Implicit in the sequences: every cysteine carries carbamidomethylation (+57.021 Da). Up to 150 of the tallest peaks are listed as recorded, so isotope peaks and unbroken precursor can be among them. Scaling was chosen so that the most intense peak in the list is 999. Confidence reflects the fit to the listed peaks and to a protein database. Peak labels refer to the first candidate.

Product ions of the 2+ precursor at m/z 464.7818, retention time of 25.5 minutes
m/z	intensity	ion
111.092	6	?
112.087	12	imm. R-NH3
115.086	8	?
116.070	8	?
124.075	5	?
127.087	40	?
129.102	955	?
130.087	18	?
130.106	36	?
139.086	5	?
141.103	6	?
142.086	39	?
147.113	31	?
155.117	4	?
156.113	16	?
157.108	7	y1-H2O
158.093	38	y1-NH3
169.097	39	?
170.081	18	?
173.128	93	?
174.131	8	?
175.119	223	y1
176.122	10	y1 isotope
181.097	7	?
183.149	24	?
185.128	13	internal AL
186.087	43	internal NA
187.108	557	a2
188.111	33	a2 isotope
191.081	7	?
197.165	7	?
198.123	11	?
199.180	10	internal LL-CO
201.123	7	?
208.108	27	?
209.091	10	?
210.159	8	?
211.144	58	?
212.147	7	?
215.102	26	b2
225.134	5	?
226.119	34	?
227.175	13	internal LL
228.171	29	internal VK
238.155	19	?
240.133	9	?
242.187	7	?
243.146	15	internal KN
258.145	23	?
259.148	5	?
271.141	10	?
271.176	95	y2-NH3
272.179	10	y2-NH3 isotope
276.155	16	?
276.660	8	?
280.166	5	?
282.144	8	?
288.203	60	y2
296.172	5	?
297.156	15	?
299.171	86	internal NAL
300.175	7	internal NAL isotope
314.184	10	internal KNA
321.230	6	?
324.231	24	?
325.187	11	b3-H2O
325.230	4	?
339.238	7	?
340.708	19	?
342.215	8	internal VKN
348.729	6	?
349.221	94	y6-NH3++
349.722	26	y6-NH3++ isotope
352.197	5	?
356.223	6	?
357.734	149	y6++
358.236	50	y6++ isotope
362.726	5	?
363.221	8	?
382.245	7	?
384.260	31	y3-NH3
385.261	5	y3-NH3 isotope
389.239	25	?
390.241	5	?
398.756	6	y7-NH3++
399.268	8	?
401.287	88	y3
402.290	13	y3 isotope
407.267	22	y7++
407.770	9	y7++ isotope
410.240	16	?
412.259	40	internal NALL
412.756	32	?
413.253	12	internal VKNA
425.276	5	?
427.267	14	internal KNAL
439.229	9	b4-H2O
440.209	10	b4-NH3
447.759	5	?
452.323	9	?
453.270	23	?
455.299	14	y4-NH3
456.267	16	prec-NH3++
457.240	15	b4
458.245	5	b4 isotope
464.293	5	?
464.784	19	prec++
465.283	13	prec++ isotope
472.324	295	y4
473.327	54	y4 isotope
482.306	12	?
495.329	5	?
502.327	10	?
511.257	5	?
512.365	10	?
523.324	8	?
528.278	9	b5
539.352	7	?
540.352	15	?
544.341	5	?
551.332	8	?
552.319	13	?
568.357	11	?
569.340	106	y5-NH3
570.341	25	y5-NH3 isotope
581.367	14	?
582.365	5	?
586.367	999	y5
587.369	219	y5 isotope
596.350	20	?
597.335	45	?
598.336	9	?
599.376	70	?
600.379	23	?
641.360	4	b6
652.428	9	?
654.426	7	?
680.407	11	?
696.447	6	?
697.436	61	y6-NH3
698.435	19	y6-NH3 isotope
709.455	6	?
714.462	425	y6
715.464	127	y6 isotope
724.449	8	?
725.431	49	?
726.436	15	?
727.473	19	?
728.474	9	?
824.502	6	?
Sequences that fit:
#1 DVKNALLR (99%)
Formula: C40H73N13O12; Theoretical neutral mass: 927.5502 Da; Mass error: -1.2 ppm; Bonds covered: 7 of 7; Stretches of unproven order: none

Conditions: The sample: run type: standard. Fragmentation: HCD. No biological sample was used; the peptides were synthesised.